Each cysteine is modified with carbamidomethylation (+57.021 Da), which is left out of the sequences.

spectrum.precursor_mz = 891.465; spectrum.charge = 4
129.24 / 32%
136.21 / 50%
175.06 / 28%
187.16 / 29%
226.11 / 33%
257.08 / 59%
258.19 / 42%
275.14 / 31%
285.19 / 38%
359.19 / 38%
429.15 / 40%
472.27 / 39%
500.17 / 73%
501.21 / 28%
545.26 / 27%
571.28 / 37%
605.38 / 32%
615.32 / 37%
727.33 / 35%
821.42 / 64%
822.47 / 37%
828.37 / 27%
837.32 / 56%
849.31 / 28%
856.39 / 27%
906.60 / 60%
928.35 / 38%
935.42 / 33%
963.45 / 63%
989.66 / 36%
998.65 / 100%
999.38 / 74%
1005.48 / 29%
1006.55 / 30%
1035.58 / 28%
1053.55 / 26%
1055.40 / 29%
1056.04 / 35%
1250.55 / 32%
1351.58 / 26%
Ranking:
1. [-17.0265]-QYGPAASAVILPQLTSQNVTFDDVHAAVGAGVQVR - 0.85
Mods: cyclisation to pyroglutamate on the N-terminus | Chemical formula: C158H248N44O50 | Observed mass: 3561.831 Da | Stretches of unproven order: Q1-Y2, G3-P4, S7-V9, P12-T15, S16-Q17, N18-V19, T20-V24, H25-A26, A27-V34
Fragment ions: 175.06 y1, 856.39 y9, 821.42 y16(2+), 928.35 y18(2+), 1035.58 y20(2+), 837.32 y24(3+), 275.14 b2, 429.15 b4, 500.17 b5, 571.28 b6, 828.37 b9, 1250.55 b24(2+), 136.21 imm Y

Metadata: Source species: Salmonella phage SPN3US. Recorded for this sample: material: cells; medium: M9CA medium with glucose. Peptides were generated by digestion with trypsin. The mass spectrometer was Orbitrap Fusion Lumos. MS2 resolution: low (0.5 m/z tolerance).